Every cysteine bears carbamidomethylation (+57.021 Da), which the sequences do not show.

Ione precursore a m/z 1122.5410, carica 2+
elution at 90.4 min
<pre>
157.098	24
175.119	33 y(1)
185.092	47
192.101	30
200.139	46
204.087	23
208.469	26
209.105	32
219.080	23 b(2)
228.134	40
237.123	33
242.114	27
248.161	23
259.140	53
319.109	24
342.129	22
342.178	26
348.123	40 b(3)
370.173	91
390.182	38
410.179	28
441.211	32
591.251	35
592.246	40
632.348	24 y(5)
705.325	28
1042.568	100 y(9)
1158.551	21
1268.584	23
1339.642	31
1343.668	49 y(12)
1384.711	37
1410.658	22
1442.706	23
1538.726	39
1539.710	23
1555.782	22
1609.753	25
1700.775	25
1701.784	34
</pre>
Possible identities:
1) SMEIEVLVDADPVVDNSQKR: 0.90
PTMs: none; Elemental formula: C94H158N26O35S; Mass error: -19.1 ppm; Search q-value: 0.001; Organism: Felis catus

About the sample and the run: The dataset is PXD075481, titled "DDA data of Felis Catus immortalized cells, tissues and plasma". Organism: Felis catus. Experimental condition: material: brain tissue; health: healthy. Peptides were produced with trypsin as the protease. Fragmentation: HCD; instrument: Q Exactive HF.